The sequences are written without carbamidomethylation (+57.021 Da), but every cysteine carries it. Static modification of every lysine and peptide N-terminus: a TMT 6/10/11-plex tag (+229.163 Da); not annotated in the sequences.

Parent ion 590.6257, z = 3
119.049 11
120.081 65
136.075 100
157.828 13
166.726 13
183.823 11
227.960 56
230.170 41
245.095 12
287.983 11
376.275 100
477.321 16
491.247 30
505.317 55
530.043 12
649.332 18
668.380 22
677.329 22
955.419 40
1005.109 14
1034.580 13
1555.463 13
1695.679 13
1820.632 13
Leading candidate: CTWYDFYEK
Certainty: 99%
Mods: only the fixed ones
Formula: C78[13C]8H118N14[15N]2O22S
Calculated monoisotopic mass: 1768.8536 Da
Precursor error: +0.9 ppm
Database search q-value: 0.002
Species: Drosophila melanogaster
Observed mass: 1768.855 Da
Peak annotations:
376.28 y1 +K
505.32 y2 +E
668.38 y3 +Y
491.25 b2 +CT
677.33 b3 +W
955.42 b5 +YD
649.33 a3
120.08 imm. F
136.08 imm. Y
230.17 whole tag

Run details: Sampled organism(s): Drosophila melanogaster. Recorded for this sample: material: embryos; time: 18-24 h after egg laying; extract: anti-HA immunoprecipitation; mixed conditions: BRWD3-HA IP and Oregon-R control IP, 3 replicates each. The proteins had been digested by trypsin. Spectra were recorded on Orbitrap Fusion using HCD fragmentation.